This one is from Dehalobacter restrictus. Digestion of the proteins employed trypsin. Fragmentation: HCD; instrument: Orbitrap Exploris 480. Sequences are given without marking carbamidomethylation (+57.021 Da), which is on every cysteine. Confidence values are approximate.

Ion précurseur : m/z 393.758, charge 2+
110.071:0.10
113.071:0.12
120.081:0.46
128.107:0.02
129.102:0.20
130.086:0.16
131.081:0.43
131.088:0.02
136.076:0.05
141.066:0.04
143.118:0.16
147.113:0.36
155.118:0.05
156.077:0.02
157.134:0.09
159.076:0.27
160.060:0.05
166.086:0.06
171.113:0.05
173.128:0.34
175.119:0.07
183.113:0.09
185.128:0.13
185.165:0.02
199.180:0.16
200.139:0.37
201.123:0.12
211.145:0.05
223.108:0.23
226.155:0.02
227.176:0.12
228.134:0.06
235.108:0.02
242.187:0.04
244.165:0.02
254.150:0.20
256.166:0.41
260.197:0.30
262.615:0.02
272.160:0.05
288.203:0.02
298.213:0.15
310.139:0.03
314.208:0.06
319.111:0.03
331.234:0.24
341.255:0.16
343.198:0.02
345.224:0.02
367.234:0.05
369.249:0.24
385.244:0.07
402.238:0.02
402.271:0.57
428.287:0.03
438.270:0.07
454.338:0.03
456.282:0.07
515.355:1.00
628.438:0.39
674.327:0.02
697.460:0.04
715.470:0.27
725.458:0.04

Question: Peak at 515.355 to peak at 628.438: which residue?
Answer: The peaks are 113.083 apart, matching leucine or isoleucine (L/I) with residue mass 113.084.

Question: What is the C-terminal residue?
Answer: The residue is lysine (K).

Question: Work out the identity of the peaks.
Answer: [(147.113, "y1+"), (260.197, "y2+"), (331.234, "y3+"), (402.271, "y4+"), (515.355, "y5+"), (628.438, "y6+"), (715.470, "y7+"), (159.076, "b2+"), (272.160, "b3+"), (385.244, "b4+"), (456.282, "b5+"), (129.102, "y1-H2O+"), (130.086, "y1-NH3+"), (242.187, "y2-H2O+"), (314.208, "y3-NH3+"), (697.460, "y7-H2O+"), (141.066, "b2-H2O+"), (254.150, "b3-H2O+"), (367.234, "b4-H2O+"), (438.270, "b5-H2O+"), (131.081, "a2+"), (244.165, "a3+"), (428.287, "a5+"), (157.134, "internal LA-CO"), (173.128, "internal SI-CO"), (183.113, "internal SI-H2O"), (185.128, "internal LA"), (199.180, "internal IL-CO"), (201.123, "internal SI"), (227.176, "internal IL"), (256.166, "internal LAA"), (298.213, "internal ILA"), (369.249, "internal ILAA"), (131.088, "y1-NH3+ iso1")]

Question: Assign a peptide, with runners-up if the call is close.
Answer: ASILAAIK - 0.99

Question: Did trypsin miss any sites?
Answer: None present.

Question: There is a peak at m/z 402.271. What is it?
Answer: The identity of the m/z 402.271 peak is y4+: the last 4 residues (AAIK), charge 1+.